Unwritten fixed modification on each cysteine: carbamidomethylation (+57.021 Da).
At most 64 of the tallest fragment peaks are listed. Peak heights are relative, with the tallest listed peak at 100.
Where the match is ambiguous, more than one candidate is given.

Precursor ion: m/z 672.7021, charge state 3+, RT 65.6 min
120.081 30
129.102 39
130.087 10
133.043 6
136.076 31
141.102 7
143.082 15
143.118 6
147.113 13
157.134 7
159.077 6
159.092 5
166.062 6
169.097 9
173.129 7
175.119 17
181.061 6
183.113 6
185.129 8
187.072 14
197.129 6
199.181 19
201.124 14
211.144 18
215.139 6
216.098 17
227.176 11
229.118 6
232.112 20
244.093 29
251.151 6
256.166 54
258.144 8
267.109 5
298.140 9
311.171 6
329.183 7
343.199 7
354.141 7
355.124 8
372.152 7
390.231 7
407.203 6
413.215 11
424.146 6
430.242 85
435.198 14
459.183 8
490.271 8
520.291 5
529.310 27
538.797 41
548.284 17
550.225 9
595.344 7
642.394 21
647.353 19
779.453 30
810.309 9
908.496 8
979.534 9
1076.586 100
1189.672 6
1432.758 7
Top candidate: AAILSQGGEIPAEHLVPGTR
P(correct): 99%
Other possibilities: none found
Mods: none
Molecular formula: C88H146N26O28
Matched intensity: 74%
Bond coverage: 12 of 19
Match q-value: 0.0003
Taxon: Treponema denticola
Residues the ladder does not order: L4-Q6, G7-E9, P17-T19
Fragment matches: 141.102 int PA-CO; 143.082 b2; 157.134 int AI-CO; 159.077 int GT; 169.097 int PA; 173.129 int LS-CO; 175.119 y1; 183.113 int LS-H2O; 185.129 int AI; 187.072 int GE; 197.129 int VP; 199.181 int IL-CO; 201.124 int LS; 211.144 int IP; 216.098 int SQ; 227.176 int IL; 244.093 int GGE; 251.151 int HL; 256.166 b3; 267.109 int EH; 298.140 int PAE; 311.171 int LSQ-H2O; 329.183 int LSQ; 372.152 int QGGE; 390.231 y7^2; 413.215 y4-NH3; 430.242 y4; 435.198 int PAEH; 490.271 y9^2; 529.310 y5; 538.797 y10^2; 548.284 int PAEHL; 595.344 y11^2; 642.394 y6; 647.353 int PAEHLV; 779.453 y7; 908.496 y8; 979.534 y9; 1076.586 y10; 1189.672 y11; 1432.758 y14

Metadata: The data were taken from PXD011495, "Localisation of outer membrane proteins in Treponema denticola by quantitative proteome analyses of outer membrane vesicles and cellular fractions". This sample is of Treponema denticola ATCC 35405 origin. Conditions of this sample: strain: ATCC 35405. Protease: trypsin. The measurements used Q Exactive as the mass spectrometer and HCD for fragmentation.